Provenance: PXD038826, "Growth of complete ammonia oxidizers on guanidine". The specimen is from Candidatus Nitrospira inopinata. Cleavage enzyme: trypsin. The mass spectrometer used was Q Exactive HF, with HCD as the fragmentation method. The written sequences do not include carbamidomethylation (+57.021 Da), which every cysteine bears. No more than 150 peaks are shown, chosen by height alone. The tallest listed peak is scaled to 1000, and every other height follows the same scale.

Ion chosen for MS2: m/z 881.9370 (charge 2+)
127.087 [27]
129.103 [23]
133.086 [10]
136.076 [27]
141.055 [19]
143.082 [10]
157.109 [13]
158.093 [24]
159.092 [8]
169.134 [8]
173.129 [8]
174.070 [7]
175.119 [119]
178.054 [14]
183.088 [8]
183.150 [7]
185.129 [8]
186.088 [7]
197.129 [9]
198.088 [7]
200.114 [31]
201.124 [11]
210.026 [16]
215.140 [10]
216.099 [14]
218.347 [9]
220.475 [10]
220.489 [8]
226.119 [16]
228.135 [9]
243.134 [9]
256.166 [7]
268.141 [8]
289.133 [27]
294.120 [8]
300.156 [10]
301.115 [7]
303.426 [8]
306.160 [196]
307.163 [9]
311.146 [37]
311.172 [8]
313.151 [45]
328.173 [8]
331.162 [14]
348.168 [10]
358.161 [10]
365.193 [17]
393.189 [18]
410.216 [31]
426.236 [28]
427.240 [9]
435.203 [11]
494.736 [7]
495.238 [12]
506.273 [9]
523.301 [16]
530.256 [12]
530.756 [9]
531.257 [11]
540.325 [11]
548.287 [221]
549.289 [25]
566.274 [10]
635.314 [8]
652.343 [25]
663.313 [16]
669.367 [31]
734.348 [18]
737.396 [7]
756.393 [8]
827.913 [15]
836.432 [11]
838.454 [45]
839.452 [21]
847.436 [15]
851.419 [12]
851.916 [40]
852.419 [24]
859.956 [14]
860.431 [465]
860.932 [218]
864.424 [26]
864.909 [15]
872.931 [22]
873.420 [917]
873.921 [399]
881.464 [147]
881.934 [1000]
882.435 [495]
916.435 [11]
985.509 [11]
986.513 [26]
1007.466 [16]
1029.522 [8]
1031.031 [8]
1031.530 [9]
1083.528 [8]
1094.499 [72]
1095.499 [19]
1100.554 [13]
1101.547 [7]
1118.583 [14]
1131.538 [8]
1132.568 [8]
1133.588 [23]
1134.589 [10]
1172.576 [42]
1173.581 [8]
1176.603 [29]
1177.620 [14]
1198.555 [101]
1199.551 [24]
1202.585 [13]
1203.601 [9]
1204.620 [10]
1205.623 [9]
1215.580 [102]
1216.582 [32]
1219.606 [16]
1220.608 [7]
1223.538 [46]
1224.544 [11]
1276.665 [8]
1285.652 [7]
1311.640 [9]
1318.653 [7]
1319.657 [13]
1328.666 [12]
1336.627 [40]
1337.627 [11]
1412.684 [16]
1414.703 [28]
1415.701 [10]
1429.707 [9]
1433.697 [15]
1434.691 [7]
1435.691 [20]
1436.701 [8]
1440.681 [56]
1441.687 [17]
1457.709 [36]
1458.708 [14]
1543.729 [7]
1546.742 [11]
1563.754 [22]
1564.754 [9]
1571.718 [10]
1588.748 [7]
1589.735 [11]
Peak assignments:
y1: 175.119
y2: 306.160
y3: 435.203
y4: 548.287
y5: 663.313
y6: 734.348
y7: 847.436
y8: 1007.466
y9: 1094.499
y10: 1223.538
y11: 1336.627
y12: 1435.691
y13: 1563.754
b1: 200.114
b2: 328.173
b4: 540.325
b5: 669.367
b7: 916.435
b8: 1029.522
b9: 1100.554
b10: 1215.580
b11: 1328.666
b12: 1457.709
b13: 1588.748
y1-18: 157.109
y1-17: 158.093
y2-17: 289.133
b2-17: 311.146
b3-17: 410.216
b4-17: 523.301
b5-17: 652.343
b9-17: 1083.528
b10-17: 1198.555
b11-17: 1311.640
b12-17: 1440.681
b13-17: 1571.718
a12: 1429.707
prec-18^2+: 872.931
prec-17^2+: 873.420
prec^2+: 881.934
int(LA): 185.129
int(LE-28): 215.140
int(QV): 228.135
int(LE): 243.134
int(LAD): 300.156
int(DLE): 358.161
y2 M+1: 307.163
y4 M+1: 549.289
prec-17^2+ M+1: 873.921
prec^2+ M+1: 882.435
y9 M+1: 1095.499
b10-17 M+1: 1199.551
b10 M+1: 1216.582
y10 M+1: 1224.544
y11 M+1: 1337.627
y12 M+1: 1436.701
b12-17 M+1: 1441.687
b12 M+1: 1458.708
y13 M+1: 1564.754
Top hit: [+43.0058]-RQVLESCLADLEMR
Probability: 90%
Mods: carbamylation on the N-terminus; Molecular formula: C71H123N23O25S2; Calculated monoisotopic mass: 1761.8502 Da; Precursor mass error: +5.2 ppm; Share of listed intensity explained: 69%; Protein match: CBS domain-containing protein (NITINOP_1780, A0A0S4KQN3); Location: 99-112; Species: Candidatus Nitrospira; Measured neutral mass: 1761.859 Da; Residues whose order the peaks leave open: none